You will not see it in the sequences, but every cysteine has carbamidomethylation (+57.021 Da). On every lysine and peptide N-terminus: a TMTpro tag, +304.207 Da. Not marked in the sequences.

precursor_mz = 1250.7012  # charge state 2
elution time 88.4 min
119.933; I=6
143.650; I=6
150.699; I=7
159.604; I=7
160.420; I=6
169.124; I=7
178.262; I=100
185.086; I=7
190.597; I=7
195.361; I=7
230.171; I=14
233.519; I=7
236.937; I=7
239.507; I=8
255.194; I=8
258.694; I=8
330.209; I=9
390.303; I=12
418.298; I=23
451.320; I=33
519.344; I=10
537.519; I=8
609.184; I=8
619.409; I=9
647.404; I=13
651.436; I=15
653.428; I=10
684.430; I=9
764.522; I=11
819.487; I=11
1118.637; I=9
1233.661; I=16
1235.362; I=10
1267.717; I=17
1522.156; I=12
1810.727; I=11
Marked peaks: 390.303 [a1], 418.298 [b1], 451.320 [y1], 519.344 [b2], 619.409 [a3], 647.404 [b3], 651.436 [y3], 764.522 [y4], 819.487 [b5], 1118.637 [b8], 1233.661 [b9], 1267.717 [y8]
Leading candidate: ITQTAEGLDPENYLSIK
Confidence: near certain
Chemical formula: C99[13C]14H184N22[15N]4O36; Calculated mass: 2499.3718 Da; Precursor neutral mass: 2499.388 Da

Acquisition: Sample species: Mus musculus. Conditions of this sample: material: heart. Proteolysis was carried out with trypsin. The instrument in this experiment was Orbitrap Fusion Lumos; ions were fragmented by HCD.